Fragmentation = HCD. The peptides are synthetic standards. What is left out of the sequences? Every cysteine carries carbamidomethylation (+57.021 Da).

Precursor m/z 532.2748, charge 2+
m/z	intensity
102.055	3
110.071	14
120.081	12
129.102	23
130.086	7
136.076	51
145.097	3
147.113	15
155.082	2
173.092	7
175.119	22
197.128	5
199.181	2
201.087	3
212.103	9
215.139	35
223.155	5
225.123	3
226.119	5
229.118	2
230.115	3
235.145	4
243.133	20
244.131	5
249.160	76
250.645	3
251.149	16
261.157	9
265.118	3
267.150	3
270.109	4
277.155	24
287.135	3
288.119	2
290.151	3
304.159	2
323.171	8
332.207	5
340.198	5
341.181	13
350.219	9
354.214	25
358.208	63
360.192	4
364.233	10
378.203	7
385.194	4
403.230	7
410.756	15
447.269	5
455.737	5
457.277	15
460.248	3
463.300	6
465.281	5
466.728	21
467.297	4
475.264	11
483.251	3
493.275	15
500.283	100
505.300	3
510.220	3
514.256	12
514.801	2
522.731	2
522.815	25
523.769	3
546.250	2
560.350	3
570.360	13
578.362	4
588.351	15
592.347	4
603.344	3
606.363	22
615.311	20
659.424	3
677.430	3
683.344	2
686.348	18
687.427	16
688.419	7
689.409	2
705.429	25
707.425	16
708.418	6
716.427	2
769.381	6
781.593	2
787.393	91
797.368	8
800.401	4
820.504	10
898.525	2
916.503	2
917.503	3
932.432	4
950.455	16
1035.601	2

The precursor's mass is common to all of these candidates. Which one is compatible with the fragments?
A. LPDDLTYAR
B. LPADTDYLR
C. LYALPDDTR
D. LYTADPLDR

(D)

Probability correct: 0.99
Identified fragments: 175.119 y1, 403.230 y3, 500.283 y4, 250.645 y4++, 615.311 y5, 686.348 y6, 787.393 y7, 950.455 y8, 277.155 b2, 378.203 b3, 769.381 y7-H2O, 385.194 y7-H2O++, 466.728 y8-H2O++, 360.192 b3-H2O, 249.160 a2, 145.097 int TA-CO, 155.082 int TA-H2O, 173.092 int TA, 229.118 int LD, 265.118 int YT, 270.109 int TAD-H2O, 288.119 int TAD, 136.076 imm(Y)